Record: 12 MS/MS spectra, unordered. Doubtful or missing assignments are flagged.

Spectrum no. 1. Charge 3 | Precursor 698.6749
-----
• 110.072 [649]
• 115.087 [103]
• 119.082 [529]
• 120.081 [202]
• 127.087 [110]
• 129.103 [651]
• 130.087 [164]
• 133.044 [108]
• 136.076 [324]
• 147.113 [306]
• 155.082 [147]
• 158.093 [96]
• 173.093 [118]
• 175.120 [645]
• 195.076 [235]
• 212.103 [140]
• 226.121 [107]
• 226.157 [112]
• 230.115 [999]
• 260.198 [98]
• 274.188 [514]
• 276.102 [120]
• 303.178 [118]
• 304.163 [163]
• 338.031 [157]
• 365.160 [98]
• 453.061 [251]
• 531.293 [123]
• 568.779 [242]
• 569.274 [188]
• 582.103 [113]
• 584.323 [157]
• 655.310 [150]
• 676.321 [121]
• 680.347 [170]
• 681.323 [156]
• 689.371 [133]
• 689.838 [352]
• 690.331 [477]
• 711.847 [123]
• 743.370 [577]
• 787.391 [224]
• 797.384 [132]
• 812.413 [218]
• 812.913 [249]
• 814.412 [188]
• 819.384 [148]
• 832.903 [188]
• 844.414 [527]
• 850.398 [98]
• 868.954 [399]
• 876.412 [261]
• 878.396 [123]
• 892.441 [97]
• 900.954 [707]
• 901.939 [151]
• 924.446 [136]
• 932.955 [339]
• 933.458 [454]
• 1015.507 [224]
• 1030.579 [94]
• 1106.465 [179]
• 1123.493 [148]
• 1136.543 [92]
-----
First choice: TQINSQLRPMM[+31.9898]SELEER (very low) or TQINSQLRPM[+31.9898]MSELEER (very low)
The peaks do not settle the modification site.
Assigned peaks for the leading candidate:
- 230.115: b2
- 175.120: y1
- 933.458: y15²⁺+i
- 932.955: y15²⁺
- 876.412: y14²⁺
- 304.163: y2
- 819.384: y13²⁺
- 212.103: b2-H2O
- 924.446: y15-NH3²⁺
- 711.847: y11²⁺
- 158.093: y1-NH3

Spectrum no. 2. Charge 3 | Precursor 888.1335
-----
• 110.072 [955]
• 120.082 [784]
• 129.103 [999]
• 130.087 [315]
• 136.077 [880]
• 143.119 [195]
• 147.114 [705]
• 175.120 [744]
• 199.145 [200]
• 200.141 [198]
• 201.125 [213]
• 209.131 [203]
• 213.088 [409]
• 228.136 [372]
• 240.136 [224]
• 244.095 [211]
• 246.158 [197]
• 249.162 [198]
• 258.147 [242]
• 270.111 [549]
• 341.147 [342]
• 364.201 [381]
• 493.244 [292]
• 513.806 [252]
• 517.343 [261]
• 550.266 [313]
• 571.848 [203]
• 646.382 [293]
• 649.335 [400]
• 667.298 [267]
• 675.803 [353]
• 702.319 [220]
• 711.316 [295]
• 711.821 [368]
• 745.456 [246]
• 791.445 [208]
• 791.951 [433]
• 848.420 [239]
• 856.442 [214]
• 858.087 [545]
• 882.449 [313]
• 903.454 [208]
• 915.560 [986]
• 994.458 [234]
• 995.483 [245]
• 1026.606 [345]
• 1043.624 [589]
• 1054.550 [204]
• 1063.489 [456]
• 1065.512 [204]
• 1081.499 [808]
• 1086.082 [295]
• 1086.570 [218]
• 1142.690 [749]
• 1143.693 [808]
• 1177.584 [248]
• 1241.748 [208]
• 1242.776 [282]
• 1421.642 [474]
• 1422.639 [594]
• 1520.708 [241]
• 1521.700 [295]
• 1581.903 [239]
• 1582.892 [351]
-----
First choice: [+42.0106]-ALHEGVGSGSGSPDGAVVQGLVEKLEK (high)
Chemical formula: C114H188N32O41; Mass error: +6.6 ppm; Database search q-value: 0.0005; Organism: Homo sapiens; Stretches of unproven order: A1-H3, G7-G11, P13-G15, G20-L21, K24-E26
Assigned peaks:
- 129.103: y1-H2O
- 915.560: y8
- 110.072: immonium H
- 1143.693: y10+i
- 1081.499: b12
- 1142.690: y10
- 147.114: y1
- 1422.639: b16+i
- 1043.624: y9
- 270.111: internal-PDG
- 1421.642: b16
- 1063.489: b12-H2O
- 213.088: internal-PD
- 649.335: b6
- 364.201: b3
- 228.136: internal-VQ
- 711.821: b16²⁺+i
- 675.803: b15²⁺
- 341.147: internal-PDGA
- 130.087: y1-NH3
- 550.266: b5
- 882.449: precursor-NH3³⁺
- 711.316: b16²⁺
- 1521.700: b17+i
- 646.382: y5
- 493.244: b4
- 517.343: y4
- 513.806: y9-NH3²⁺
- 745.456: y6
- 258.147: y2-H2O
- 1520.708: b17
- 1581.903: y15
- 994.458: b11
- 702.319: b16-H2O²⁺
- 244.095: internal-DGA
- 791.445: y15²⁺
- 1241.748: y11
- 571.848: y10²⁺
- 209.131: b2-H2O
- 199.145: a2
- 200.141: internal-VQ-CO

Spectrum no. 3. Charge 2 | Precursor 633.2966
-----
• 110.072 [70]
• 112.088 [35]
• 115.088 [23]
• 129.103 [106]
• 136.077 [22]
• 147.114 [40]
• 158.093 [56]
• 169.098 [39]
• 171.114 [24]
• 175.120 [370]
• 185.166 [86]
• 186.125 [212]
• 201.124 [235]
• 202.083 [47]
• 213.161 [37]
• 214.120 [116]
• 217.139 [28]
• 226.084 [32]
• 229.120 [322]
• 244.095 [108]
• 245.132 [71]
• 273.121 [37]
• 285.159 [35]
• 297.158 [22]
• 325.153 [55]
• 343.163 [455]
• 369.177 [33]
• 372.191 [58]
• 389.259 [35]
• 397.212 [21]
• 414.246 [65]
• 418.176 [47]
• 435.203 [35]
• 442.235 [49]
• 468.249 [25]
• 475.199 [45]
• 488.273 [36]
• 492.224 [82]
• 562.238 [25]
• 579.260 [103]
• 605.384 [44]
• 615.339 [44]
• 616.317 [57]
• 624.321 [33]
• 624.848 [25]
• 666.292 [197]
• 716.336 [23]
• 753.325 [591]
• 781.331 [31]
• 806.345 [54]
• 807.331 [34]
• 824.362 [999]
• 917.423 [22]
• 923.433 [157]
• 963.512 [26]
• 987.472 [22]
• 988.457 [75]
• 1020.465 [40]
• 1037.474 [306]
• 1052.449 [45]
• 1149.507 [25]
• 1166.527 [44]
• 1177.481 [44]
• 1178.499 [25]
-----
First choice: VENVASSSGP[+15.9949]M[+15.9949]R (high)
Chemical formula: C49H84N16O21S; Mass error: +5.4 ppm; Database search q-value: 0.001; Organism: Homo sapiens; Stretches of unproven order: P10-M11
Assigned peaks:
- 824.362: y8
- 753.325: y7
- 343.163: b3
- 175.120: y1
- 229.120: b2
- 1037.474: y10
- 201.124: a2
- 186.125: internal-NV-CO
- 666.292: y6
- 923.433: y9
- 214.120: internal-NV
- 244.095: internal-EN
- 579.260: y5
- 492.224: y4
- 372.191: internal-NVAS
- 158.093: y1-NH3
- 325.153: b3-H2O
- 806.345: y8-H2O
- 442.235: b4
- 418.176: y3-NH3
- 475.199: y4-NH3
- 1166.527: y11
- 435.203: y3
- 285.159: internal-NVA
- 112.088: immonium R-NH3
- 807.331: y8-NH3
- 226.084: internal-EN-H2O
- 562.238: y5-NH3
- 171.114: internal-VA

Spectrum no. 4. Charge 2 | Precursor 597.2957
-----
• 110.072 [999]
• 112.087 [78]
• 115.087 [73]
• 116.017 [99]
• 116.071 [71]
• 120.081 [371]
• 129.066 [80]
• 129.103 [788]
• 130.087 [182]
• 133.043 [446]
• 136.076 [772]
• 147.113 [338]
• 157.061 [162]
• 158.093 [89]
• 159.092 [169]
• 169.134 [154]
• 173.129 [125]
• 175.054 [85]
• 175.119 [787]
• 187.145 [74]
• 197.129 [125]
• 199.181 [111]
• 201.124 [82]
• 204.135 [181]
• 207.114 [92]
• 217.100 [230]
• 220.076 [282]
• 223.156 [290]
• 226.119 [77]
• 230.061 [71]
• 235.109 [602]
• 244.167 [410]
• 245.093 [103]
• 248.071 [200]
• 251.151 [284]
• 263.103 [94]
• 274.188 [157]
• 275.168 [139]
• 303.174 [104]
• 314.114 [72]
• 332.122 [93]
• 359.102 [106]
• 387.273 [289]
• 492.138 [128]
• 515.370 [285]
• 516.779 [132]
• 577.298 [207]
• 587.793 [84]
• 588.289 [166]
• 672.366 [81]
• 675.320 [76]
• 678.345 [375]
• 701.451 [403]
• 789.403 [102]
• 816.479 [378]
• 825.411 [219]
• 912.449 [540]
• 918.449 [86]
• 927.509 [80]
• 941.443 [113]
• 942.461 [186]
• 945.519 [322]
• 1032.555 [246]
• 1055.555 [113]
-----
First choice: C[+57.0215]SEDWKLVR isolated at M+1 (very high)
Chemical formula: C51H81N15O16S; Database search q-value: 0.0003; Organism: Homo sapiens; Stretches of unproven order: none
Assigned peaks:
- 175.119: y1
- 133.043: a1
- 701.451: y5
- 816.479: y6
- 945.519: y7
- 387.273: y3
- 515.370: y4
- 220.076: a2
- 1032.555: y8
- 248.071: b2
- 159.092: immonium W
- 588.289: precursor-H2O²⁺+i
- 274.188: y2
- 516.779: y8²⁺
- 492.138: b4
- 359.102: b3-H2O
- 158.093: y1-NH3
- 587.793: precursor-H2O²⁺
- 927.509: y7-H2O
- 112.087: immonium R-NH3
- 230.061: b2-H2O

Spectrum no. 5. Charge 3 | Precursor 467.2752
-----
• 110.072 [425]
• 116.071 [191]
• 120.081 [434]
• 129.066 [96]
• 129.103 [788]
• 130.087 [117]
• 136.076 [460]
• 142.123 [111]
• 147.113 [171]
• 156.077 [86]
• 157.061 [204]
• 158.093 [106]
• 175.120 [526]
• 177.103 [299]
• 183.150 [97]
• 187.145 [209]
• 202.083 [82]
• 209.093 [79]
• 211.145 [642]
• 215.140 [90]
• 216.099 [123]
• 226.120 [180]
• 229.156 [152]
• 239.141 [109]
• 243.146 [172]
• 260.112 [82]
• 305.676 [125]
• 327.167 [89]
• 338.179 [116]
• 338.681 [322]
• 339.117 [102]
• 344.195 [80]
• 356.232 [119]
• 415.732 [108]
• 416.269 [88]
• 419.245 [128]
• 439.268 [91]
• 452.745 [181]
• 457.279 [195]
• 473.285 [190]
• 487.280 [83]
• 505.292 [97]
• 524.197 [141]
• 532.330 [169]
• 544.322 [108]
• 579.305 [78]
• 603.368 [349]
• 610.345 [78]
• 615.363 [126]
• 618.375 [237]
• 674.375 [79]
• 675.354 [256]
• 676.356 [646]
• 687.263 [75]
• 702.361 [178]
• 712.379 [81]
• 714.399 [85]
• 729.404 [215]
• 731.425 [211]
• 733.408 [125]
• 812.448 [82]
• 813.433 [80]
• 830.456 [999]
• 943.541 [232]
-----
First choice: LTNKLPDLW[+15.9949]RK (moderate)
Assigned peaks:
- 830.456: y6
- 129.103: y1-H2O
- 618.375: y4
- 943.541: y7
- 187.145: a2
- 457.279: b4
- 147.113: y1
- 733.408: y5
- 356.232: internal-NKL
- 130.087: y1-NH3
- 415.732: y6²⁺
- 505.292: y3
- 439.268: b4-H2O
- 215.140: b2
- 487.280: y3-H2O
- 812.448: y6-H2O
- 344.195: internal-TNK
- 813.433: y6-NH3

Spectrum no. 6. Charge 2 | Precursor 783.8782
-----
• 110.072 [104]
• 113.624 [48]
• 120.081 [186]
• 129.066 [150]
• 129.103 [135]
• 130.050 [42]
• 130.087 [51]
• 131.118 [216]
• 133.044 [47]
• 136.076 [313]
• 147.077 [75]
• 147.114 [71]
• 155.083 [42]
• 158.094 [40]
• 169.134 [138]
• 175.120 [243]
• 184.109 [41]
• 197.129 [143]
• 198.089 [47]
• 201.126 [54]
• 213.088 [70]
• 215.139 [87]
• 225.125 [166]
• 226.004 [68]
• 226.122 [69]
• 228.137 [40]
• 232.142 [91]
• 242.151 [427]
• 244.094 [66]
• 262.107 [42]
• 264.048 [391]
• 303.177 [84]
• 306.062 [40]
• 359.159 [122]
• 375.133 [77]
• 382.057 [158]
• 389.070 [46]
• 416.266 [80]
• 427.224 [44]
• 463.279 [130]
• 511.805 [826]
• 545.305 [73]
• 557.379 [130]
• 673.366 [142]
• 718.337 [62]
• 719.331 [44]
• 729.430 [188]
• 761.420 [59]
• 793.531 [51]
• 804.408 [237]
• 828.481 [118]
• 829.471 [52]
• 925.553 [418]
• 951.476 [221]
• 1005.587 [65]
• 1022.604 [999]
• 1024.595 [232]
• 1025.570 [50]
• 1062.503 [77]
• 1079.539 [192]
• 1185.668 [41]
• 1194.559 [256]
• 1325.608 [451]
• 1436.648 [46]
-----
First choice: IQMDQFMQQ[+0.9840]LQR (high) or IQMDQFMQ[+0.9840]QLQR (very low)
The peaks do not settle the modification site.
Chemical formula: C66H107N19O21S2; Mass error: +5.6 ppm; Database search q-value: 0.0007; Organism: Homo sapiens; Stretches of unproven order: I1-Q2
Assigned peaks for the leading candidate:
- 1325.608: y10
- 242.151: b2
- 1194.559: y9
- 175.120: y1
- 804.408: y6
- 951.476: y7
- 1079.539: y8
- 120.081: immonium F
- 225.125: b2-NH3
- 673.366: y5
- 303.177: y2
- 416.266: y3
- 375.133: internal-QMD
- 1062.503: y8-NH3
- 545.305: y4
- 718.337: y11-H2O²⁺
- 1436.648: y11-NH3
- 158.094: y1-NH3

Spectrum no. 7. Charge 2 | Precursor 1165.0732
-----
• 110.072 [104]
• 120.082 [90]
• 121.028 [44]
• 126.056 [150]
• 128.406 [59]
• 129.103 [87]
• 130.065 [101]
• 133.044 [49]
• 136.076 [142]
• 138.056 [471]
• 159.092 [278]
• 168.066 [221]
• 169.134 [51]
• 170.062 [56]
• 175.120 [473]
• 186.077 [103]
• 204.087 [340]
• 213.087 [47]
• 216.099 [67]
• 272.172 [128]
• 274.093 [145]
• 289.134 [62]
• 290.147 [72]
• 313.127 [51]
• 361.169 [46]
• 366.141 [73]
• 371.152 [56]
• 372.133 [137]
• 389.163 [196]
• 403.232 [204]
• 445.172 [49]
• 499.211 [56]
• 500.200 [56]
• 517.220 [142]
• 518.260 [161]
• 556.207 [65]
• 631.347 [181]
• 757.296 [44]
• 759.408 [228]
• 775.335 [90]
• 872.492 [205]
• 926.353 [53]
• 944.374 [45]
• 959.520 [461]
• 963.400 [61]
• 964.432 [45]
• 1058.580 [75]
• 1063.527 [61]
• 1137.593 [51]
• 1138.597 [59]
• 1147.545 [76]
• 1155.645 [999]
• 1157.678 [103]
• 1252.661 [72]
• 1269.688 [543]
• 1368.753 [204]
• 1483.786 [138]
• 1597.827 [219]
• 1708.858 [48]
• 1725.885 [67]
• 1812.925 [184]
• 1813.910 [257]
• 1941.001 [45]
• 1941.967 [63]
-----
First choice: WW[+15.9949]QSQNDVNPVSLQLDLDR (low) or W[+15.9949]WQSQNDVNPVSLQLDLDR (very low)
The peaks do not settle the modification site.
Assigned peaks for the leading candidate:
- 1155.645: y10
- 1269.688: y11
- 175.120: y1
- 959.520: y8
- 159.092: immonium W
- 759.408: y6
- 1597.827: y14
- 872.492: y7
- 1368.753: y12
- 403.232: y3
- 389.163: b2
- 1812.925: y16
- 631.347: y5
- 518.260: y4
- 517.220: b3
- 1483.786: y13
- 1058.580: y9
- 1252.661: y11-NH3
- 290.147: y2
- 216.099: internal-QS
- 1725.885: y15
- 1063.527: y18-NH3²⁺
- 500.200: b3-NH3
- 371.152: b2-H2O
- 499.211: b3-H2O
- 445.172: internal-SQND
- 1708.858: y15-NH3
- 361.169: a2

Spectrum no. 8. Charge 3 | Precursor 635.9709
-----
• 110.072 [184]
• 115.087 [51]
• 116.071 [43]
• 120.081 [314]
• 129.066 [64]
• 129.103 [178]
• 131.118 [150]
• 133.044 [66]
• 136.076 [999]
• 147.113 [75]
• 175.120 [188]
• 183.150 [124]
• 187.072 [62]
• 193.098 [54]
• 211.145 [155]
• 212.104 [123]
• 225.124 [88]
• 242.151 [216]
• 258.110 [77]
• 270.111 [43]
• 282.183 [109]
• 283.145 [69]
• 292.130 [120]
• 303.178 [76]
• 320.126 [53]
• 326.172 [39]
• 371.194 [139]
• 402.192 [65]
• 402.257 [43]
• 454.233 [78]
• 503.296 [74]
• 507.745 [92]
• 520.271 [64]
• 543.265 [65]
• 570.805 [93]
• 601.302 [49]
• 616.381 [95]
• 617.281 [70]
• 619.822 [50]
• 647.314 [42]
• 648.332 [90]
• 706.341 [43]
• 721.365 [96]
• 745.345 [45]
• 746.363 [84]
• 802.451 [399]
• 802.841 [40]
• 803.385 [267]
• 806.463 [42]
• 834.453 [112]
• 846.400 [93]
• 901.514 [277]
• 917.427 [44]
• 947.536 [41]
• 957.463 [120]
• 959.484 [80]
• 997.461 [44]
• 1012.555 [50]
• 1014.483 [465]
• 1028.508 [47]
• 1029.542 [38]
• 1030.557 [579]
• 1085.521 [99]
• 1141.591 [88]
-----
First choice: AGYFGDPLAPNPADK[+57.0215]C[+57.0215]R (moderate)
Assigned peaks:
- 136.076: immonium Y
- 1014.483: y8
- 120.081: immonium F
- 803.385: y6
- 175.120: y1
- 292.130: b3
- 282.183: internal-PLA
- 1085.521: y9
- 507.745: y8²⁺
- 648.332: y11²⁺
- 617.281: y4-H2O
- 133.044: immonium C(cam)
- 543.265: y9²⁺
- 129.066: b2
- 520.271: y3
- 320.126: internal-FGD
- 917.427: y7
- 997.461: y8-NH3
- 270.111: internal-GDP
- 326.172: internal-DPL

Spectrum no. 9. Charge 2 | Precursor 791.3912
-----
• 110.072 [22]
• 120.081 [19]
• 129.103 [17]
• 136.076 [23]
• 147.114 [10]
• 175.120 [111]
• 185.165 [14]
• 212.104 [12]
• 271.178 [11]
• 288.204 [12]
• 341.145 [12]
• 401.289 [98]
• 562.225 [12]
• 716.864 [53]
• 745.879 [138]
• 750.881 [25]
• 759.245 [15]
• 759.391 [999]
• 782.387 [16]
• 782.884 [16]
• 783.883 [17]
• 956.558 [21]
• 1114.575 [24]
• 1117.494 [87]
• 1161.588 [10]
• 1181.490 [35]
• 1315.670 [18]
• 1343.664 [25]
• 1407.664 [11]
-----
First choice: M[+15.9949]QQAEQALQDILR, carrying a sodium ion in place of a proton (+21.982 Da) at an undetermined site (low)
Assigned peaks:
- 759.391: precursor-CH4SO²⁺
- 175.120: y1
- 401.289: y3
- 1117.494: b10-CH4SO
- 1181.490: b10
- 1343.664: b12-CH4SO
- 956.558: y8
- 782.884: precursor-NH3²⁺
- 782.387: precursor-H2O²⁺
- 288.204: y2
- 562.225: b5-CH4SO
- 212.104: b2-CH4SO
- 271.178: y2-NH3
- 1407.664: b12
- 1161.588: y10-NH3

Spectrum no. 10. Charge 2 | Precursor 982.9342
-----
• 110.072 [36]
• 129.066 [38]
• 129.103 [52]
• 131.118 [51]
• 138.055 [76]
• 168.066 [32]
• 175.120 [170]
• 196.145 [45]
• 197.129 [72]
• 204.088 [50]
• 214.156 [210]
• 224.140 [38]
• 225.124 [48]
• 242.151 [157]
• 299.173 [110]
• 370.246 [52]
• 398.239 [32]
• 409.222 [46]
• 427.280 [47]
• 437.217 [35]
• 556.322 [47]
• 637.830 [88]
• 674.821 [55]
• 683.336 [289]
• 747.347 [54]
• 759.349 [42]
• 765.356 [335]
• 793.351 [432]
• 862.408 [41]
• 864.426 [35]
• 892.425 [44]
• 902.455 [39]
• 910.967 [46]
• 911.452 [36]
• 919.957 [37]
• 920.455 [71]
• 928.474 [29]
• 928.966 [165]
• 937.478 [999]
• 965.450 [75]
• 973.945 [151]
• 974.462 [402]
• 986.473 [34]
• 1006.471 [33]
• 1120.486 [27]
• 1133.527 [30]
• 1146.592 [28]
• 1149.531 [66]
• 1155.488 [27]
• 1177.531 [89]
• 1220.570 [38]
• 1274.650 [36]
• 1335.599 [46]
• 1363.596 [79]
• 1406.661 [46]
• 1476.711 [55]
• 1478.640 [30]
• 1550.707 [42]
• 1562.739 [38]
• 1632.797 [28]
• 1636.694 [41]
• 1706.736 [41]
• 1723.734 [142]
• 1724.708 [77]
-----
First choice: QISGTDGEGNNVPS[+27.9949]GDFSR (low) or QISGTDGEGNNVPSGDFS[+27.9949]R (very low)
The peaks do not settle the modification site.
Organism: Homo sapiens
Assigned peaks for the leading candidate:
- 793.351: y7
- 214.156: a2
- 175.120: y1
- 242.151: b2
- 973.945: precursor-H2O²⁺
- 1723.734: y17
- 1177.531: y11
- 1363.596: y13
- 225.124: b2-NH3
- 409.222: y3
- 892.425: y8
- 1636.694: y16
- 224.140: b2-H2O
- 1006.471: y9
- 1478.640: y14
- 1155.488: b12-NH3

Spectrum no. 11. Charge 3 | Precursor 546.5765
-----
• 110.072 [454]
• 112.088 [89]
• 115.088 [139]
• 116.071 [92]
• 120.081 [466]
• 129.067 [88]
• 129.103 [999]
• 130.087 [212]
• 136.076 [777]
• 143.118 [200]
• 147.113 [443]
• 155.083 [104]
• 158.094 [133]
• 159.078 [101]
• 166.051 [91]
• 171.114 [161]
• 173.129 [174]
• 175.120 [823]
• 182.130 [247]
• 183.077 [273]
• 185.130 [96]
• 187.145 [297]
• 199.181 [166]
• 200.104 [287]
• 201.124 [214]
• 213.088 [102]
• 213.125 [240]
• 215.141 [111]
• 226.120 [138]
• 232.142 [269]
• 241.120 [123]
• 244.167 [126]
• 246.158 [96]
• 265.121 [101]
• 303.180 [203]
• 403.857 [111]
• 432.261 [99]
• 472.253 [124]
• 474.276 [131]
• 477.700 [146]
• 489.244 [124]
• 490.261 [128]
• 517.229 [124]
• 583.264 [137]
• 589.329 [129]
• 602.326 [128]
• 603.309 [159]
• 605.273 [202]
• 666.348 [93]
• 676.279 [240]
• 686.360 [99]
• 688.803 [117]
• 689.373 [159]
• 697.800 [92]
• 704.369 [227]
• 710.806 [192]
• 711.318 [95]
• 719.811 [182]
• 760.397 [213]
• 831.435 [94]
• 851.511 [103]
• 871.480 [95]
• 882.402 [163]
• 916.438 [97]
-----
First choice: AQGGDGVVPDTELEGR plus a calcium ion in place of two protons (+37.947 Da), site not determined (high)
Organism: Homo sapiens
Assigned peaks:
- 175.120: y1
- 200.104: b2
- 183.077: b2-NH3
- 232.142: y2
- 704.369: y6
- 605.273: y11²⁺
- 710.806: y14-H2O²⁺
- 719.811: y14²⁺
- 603.309: y5
- 477.700: y8²⁺
- 158.094: y1-NH3
- 474.276: y4
- 686.360: y6-H2O
- 112.088: immonium R-NH3

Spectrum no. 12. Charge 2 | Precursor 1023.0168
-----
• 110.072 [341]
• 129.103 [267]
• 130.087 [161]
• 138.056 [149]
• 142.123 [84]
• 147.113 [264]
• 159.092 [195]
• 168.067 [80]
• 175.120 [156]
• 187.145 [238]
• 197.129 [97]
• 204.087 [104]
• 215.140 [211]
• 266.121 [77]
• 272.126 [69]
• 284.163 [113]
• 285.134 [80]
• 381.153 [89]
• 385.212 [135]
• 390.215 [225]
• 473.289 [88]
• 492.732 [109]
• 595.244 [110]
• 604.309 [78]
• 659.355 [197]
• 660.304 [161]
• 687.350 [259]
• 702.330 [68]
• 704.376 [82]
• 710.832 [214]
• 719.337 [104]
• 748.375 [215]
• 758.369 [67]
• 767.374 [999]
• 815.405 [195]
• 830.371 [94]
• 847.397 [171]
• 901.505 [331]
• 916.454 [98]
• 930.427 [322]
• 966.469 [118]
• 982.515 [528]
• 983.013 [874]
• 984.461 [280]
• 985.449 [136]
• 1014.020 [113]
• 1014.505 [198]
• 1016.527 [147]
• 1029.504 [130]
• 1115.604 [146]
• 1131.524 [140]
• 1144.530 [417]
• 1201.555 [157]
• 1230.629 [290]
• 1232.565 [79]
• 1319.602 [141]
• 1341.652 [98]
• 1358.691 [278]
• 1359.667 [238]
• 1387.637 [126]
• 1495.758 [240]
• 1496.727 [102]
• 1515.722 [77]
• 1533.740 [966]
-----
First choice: ITSTFHQDVDGWK[+57.0215]AVQR (moderate)
Assigned peaks:
- 1144.530: b10
- 110.072: immonium H
- 901.505: y7
- 930.427: b8
- 1230.629: y10
- 1358.691: y11
- 687.350: b6
- 1495.758: y12
- 187.145: a2
- 748.375: y12²⁺
- 215.140: b2
- 1014.505: precursor-NH3²⁺
- 659.355: a6
- 815.405: b7
- 159.092: immonium W
- 1201.555: b11
- 175.120: y1
- 1016.527: y8
- 1115.604: y9
- 385.212: b4-H2O
- 1029.504: b9
- 1387.637: b12
- 966.469: y16²⁺
- 284.163: b3-H2O
- 1014.020: precursor-H2O²⁺
- 1341.652: y11-NH3
- 197.129: b2-H2O
- 381.153: internal-HQD
- 473.289: y4
- 285.134: internal-FH
- 272.126: internal-VDG

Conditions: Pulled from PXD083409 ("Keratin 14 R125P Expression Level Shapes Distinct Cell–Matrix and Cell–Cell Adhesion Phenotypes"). Organism(s): Homo sapiens. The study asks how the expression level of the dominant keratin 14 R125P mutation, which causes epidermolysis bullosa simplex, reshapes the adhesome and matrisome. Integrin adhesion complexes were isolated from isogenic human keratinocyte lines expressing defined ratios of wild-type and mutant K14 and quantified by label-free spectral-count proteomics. Protease: trypsin. Instrument used: Q Exactive HF.